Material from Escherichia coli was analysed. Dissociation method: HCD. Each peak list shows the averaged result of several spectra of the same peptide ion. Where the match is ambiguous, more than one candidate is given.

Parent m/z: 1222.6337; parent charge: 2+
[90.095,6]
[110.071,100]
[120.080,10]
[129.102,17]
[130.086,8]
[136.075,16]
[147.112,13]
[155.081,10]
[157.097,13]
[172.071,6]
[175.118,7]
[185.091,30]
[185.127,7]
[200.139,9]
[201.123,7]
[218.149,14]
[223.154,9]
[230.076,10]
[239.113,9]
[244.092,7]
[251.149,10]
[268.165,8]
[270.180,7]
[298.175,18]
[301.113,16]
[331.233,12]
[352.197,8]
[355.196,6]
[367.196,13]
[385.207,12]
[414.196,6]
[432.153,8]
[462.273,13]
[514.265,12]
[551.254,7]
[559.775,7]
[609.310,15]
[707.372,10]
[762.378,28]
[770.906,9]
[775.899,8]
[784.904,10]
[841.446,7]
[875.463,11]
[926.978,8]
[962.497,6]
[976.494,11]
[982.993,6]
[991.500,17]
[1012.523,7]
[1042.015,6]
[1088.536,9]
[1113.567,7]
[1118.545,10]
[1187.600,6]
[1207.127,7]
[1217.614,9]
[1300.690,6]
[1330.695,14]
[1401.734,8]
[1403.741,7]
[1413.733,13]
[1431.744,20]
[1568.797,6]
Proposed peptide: [Propionamide]-GGISFVDRSEVLTHIGNEMLAK (90%)
PTMs: propionamide on the N-terminus; Matched intensity: 40%; Bond coverage: 8 of 21; Residues whose order the peaks leave open: G1-L12, G16-E18
Fragment assignments: 110.07: immonium H, 762.38: y7, 129.10: y1-H2O, 301.11: internal GNE, 218.15: y2, 462.27: y4, 147.11: y1, 331.23: y3, 875.46: y8, 120.08: immonium F, 200.14: y2-H2O, 352.20: internal LTH, 130.09: y1-NH3, 432.15: internal GNEM, 1012.52: y9, 201.12: y2-NH3, 1113.57: y10, 414.20: internal IGNE, 982.99: b18-H2O²⁺